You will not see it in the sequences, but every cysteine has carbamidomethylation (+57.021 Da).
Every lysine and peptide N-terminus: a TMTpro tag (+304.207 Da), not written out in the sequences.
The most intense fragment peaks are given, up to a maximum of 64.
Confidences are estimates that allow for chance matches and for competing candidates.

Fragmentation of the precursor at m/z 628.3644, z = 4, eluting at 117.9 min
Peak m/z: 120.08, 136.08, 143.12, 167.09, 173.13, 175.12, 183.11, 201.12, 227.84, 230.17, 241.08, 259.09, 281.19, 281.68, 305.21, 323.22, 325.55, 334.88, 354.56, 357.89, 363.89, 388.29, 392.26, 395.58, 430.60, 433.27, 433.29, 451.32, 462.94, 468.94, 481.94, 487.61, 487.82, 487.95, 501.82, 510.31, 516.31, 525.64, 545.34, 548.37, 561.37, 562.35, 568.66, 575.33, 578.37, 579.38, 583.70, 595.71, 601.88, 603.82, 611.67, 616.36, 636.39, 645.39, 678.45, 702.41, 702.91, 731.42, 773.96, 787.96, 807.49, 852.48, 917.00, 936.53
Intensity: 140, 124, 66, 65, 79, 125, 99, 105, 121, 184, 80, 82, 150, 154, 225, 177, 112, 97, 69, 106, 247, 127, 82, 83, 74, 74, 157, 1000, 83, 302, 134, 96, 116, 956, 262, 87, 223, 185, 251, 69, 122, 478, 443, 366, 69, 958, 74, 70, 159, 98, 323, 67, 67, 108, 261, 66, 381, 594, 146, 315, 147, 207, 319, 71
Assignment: AKGHSLSDGLEEVQK
Conf.: 99%
Mods: only the fixed ones; Elemental formula: C91[13C]21H187N23[15N]6O34; Theoretical neutral mass: 2509.4322 Da; Matched intensity: 74%; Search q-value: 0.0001; Residues whose order the peaks leave open: A1-G3
Labelled peaks:
451.32 → y1
579.38 → y2
487.95 → b9 3+
731.42 → b9 2+
562.35 → y2-NH3
568.66 → b11 3+
702.91 → b8 2+
611.67 → b12 3+
917.00 → b12 2+
787.96 → b10 2+
468.94 → b8 3+
501.82 → b4 2+
678.45 → y3
545.34 → b5 2+
363.89 → b5 3+
305.21 → intact tag
516.31 → y6-H2O 2+
852.48 → b11 2+
525.64 → b10 3+
601.88 → b6 2+
433.29 → b3 2+
281.68 → y2-NH3 2+
807.49 → y4
561.37 → y2-H2O
645.39 → b7 2+
201.12 → SL internal
183.11 → SL-H2O internal
334.88 → b4 3+
259.09 → EE internal
241.08 → EE-H2O internal
173.13 → SL-CO internal
430.60 → b7 3+
936.53 → y5
636.39 → b7-H2O 2+

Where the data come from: The sample analysed here came from Homo sapiens. Sample conditions: method: TMTpro 18-plex, Orbitrap HCD MS2. The proteins underwent trypsin digestion. Fragmentation was done with HCD.